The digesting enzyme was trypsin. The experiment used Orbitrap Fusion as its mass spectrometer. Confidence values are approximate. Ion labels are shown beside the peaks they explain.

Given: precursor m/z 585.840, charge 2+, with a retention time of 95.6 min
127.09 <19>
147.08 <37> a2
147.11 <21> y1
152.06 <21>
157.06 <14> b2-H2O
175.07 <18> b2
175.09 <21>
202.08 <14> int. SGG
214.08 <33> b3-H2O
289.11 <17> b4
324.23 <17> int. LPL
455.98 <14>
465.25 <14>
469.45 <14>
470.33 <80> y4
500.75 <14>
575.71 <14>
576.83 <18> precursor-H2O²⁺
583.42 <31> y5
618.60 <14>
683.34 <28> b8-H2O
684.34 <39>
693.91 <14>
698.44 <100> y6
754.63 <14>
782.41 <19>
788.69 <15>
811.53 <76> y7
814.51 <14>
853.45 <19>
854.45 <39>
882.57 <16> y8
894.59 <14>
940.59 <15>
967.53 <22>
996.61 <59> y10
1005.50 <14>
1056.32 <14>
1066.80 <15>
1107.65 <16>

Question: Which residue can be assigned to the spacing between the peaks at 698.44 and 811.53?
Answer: A residue mass of 113.08, that of leucine or isoleucine (L/I), matches the observed gap of 113.09.

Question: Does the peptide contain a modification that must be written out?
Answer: None to report.

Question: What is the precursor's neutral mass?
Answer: Mass (neutral) 1169.665 Da, computed as (m/z − 1.00728) × 2.

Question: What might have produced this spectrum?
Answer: SSGGALDLPLIK [very high]

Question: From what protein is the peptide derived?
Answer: UTP--glucose-1-phosphate uridylyltransferase (CHLRE_04g229700v5, A8ITF3), residues 305 to 316.

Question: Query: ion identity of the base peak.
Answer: The signal at m/z 698.44 corresponds to y6, namely the last 6 residues (DLPLIK), charge 1+.